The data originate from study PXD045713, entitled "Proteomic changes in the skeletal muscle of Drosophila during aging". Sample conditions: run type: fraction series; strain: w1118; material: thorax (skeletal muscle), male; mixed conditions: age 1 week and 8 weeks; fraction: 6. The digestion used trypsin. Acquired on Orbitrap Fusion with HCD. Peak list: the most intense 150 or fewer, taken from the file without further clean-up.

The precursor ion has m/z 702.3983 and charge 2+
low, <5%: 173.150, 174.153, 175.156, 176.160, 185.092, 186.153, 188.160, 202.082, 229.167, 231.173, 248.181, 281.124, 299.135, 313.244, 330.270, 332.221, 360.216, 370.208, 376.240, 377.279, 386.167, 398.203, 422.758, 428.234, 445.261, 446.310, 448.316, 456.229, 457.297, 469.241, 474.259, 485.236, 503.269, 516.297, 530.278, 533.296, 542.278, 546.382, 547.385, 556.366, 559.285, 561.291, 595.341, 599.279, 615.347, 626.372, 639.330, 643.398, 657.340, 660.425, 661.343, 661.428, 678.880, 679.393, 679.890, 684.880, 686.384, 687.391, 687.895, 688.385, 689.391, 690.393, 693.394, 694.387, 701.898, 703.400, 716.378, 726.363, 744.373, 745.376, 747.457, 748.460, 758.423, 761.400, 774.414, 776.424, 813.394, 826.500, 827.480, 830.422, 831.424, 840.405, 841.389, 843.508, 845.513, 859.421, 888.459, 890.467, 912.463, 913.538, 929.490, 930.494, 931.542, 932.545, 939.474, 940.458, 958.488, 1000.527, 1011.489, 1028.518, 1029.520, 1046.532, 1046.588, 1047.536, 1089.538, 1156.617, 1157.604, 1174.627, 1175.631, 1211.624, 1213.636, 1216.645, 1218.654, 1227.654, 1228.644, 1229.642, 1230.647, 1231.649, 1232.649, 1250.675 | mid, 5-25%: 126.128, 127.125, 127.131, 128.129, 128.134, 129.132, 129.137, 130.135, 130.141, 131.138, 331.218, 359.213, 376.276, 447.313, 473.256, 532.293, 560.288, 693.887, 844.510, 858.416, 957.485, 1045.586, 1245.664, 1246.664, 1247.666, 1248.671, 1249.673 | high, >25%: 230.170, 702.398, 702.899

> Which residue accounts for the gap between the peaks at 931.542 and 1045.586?
A difference of 114.044 is observed; it matches asparagine (N), residue mass 114.043.

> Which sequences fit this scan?
* (tmt)-ENSPSNVAK(tmt) 0.99

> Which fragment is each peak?
376.276	y1
447.313	y2
546.382	y3
660.425	y4
747.457	y5
844.510	y6
422.758	y6++
931.542	y7
1045.586	y8
359.213	b1
473.256	b2
560.288	b3
657.340	b4
744.373	b5
858.416	b6
957.485	b7
1028.518	b8
643.398	y4-NH3
826.500	y6-H2O
827.480	y6-NH3
913.538	y7-H2O
456.229	b2-NH3
542.278	b3-H2O
639.330	b4-H2O
726.363	b5-H2O
840.405	b6-H2O
841.389	b6-NH3
939.474	b7-H2O
940.458	b7-NH3
1011.489	b8-NH3
331.218	a1
445.261	a2
532.293	a3
716.378	a5
830.422	a6
929.490	a7
1000.527	a8
693.394	prec-H2O++
693.887	prec-NH3++
702.398	prec++
185.092	internal-SP
202.082	internal-NS
281.124	internal-NSP-H2O
299.135	internal-NSP
386.167	internal-NSPS
398.203	internal-PSNV
469.241	internal-PSNVA
230.170	cleaved tag
126.128	tag reporter
127.125	tag reporter
127.131	tag reporter
128.129	tag reporter
128.134	tag reporter
129.132	tag reporter
129.137	tag reporter
130.135	tag reporter
130.141	tag reporter
131.138	tag reporter
231.173	cleaved tag iso1
332.221	a1 iso1
360.216	b1 iso1
377.279	y1 iso1
448.316	y2 iso1
474.259	b2 iso1
533.296	a3 iso1
547.385	y3 iso1
561.291	b3 iso1
661.428	y4 iso1
694.387	prec-NH3++ iso1
702.899	prec++ iso1
703.400	prec++ iso2
745.376	b5 iso1
748.460	y5 iso1
831.424	a6 iso1
845.513	y6 iso1
859.421	b6 iso1
930.494	a7 iso1
932.545	y7 iso1
958.488	b7 iso1
1029.520	b8 iso1
1046.588	y8 iso1

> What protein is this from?
Eukaryotic translation initiation factor 4G1, isoform B (eIF4G1, A8DZ29), residues 1688 to 1696.

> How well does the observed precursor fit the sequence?
The mass error is -0.1 ppm, as the calculated m/z is 702.3984.